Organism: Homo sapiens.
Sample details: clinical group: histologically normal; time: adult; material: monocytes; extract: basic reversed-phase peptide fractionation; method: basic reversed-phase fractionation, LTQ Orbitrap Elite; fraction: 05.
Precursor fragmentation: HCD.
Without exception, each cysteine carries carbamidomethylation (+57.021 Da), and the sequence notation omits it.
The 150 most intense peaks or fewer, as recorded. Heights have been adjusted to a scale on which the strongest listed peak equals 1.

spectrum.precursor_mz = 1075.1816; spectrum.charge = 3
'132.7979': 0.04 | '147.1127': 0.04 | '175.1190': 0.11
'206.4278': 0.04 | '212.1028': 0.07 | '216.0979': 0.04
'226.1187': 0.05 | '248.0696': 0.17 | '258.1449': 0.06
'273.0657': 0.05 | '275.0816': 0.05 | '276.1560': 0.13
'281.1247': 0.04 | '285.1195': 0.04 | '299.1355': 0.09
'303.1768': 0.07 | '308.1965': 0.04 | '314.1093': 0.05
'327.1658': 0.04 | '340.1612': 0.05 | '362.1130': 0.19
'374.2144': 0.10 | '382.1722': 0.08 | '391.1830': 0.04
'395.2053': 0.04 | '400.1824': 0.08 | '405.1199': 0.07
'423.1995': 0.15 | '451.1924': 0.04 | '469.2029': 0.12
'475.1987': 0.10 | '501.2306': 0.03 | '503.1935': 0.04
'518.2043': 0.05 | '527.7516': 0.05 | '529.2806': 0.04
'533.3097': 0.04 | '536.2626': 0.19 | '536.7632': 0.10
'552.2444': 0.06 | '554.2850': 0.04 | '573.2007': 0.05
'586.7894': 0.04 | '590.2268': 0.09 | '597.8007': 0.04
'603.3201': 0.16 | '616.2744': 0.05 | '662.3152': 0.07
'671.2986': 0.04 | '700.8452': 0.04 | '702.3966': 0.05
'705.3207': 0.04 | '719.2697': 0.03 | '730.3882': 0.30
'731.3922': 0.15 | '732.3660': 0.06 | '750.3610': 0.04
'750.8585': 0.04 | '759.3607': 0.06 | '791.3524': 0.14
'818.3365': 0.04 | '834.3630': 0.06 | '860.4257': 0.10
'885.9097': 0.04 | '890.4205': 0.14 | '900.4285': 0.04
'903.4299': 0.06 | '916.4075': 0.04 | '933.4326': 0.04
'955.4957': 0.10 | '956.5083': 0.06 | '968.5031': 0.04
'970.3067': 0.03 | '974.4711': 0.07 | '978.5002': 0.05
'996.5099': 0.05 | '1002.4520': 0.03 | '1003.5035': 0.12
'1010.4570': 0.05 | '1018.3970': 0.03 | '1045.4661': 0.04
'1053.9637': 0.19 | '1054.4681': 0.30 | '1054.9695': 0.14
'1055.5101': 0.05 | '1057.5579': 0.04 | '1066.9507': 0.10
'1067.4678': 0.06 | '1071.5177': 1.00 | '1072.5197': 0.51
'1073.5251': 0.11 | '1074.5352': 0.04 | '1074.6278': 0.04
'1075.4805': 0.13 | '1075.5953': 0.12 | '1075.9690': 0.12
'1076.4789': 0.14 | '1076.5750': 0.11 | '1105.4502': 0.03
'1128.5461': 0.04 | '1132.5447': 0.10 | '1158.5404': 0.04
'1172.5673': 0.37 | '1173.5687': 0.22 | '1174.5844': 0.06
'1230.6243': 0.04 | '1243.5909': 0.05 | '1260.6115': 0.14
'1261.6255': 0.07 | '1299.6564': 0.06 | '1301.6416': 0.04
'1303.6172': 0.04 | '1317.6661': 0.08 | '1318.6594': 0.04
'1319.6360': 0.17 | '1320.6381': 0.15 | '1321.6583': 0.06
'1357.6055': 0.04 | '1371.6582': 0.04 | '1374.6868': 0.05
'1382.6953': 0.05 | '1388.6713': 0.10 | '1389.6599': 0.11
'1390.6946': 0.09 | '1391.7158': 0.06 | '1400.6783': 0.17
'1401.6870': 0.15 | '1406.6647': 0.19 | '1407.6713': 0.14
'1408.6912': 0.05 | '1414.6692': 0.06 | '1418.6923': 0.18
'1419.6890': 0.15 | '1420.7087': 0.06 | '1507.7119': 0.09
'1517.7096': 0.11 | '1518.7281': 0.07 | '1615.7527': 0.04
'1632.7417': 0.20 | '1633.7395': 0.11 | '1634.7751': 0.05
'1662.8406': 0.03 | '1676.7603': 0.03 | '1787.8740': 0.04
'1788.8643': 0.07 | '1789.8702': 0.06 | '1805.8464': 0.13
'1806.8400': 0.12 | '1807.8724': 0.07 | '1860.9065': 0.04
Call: AVDHPPLPQTSSSTPSNTSFTPNQETQAQR
Posterior probability: 99%
Elemental formula: C135H211N41O51
Share of listed intensity explained: 50%
Bonds covered: 17 of 29
Taxon: Homo sapiens
Measured neutral mass: 3222.523 Da
Annotation: 175.1190 y(1), 303.1768 y(2), 374.2144 y(3), 603.3201 y(5), 732.3660 y(6), 860.4257 y(7), 974.4711 y(8), 1071.5177 y(9), 536.2626 y(9)(2+), 1172.5673 y(10), 586.7894 y(10)(2+), 1319.6360 y(11), 1406.6647 y(12), 1507.7119 y(13), 1805.8464 y(16), 903.4299 y(16)(2+), 423.1995 b(4), 212.1028 b(4)(2+), 730.3882 b(7), 955.4957 b(9), 1230.6243 b(12), 1418.6923 b(14), 527.7516 y(9)-NH3(2+), 1388.6713 y(12)-H2O, 1400.6783 b(14)-H2O, 700.8452 b(14)-H2O(2+), 900.4285 b(18)-H2O(2+), 258.1449 a(3), 395.2053 a(4), 702.3966 a(7), 1390.6946 a(14), 216.0979 NT internal, 226.1187 PQ internal, 281.1247 PSN-H2O internal, 299.1355 PSN internal, 308.1965 PPL internal, 327.1658 PQT internal, 340.1612 PNQ internal, 400.1824 TPSN internal, 469.2029 PNQE internal, 501.2306 PQTSS internal, 533.3097 PPLPQ internal, 536.7632 y(9)(2+)+i, 731.3922 b(7)+i, 1072.5197 y(9)+i, 1073.5251 y(9)+2i, 1074.5352 y(9)+3i, 1173.5687 y(10)+i, 1320.6381 y(11)+i, 1401.6870 b(14)-H2O+i, 1407.6713 y(12)+i, 1419.6890 b(14)+i, 1806.8400 y(16)+i